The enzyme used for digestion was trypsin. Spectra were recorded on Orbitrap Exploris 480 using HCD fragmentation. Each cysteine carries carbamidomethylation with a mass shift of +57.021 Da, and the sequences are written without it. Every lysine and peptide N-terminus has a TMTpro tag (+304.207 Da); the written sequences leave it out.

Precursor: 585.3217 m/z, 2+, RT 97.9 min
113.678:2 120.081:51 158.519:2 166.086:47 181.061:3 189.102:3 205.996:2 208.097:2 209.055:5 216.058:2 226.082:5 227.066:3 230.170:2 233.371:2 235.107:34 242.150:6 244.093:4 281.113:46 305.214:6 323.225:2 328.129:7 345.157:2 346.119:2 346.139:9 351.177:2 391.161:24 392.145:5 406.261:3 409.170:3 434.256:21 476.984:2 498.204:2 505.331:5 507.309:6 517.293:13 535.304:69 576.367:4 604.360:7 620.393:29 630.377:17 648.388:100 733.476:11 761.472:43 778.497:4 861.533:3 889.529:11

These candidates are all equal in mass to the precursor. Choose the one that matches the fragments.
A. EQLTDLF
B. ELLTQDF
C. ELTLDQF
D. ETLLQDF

Answer D: ETLLQDF. Matched b and y ions per candidate: 2 for A, 6 for B, 5 for C and 8 for D.

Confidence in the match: 99%
Peaks accounted for:
m/z 120.081: Imm-F
m/z 166.086: y1
m/z 242.150: LQ internal
m/z 244.093: QD internal
m/z 281.113: y2
m/z 305.214: intact tag
m/z 391.161: y3-H2O
m/z 392.145: y3-NH3
m/z 406.261: a1
m/z 409.170: y3
m/z 434.256: b1
m/z 507.309: a2
m/z 517.293: b2-H2O
m/z 535.304: b2
m/z 620.393: a3
m/z 630.377: b3-H2O
m/z 648.388: b3
m/z 733.476: a4
m/z 761.472: b4
m/z 861.533: a5
m/z 889.529: b5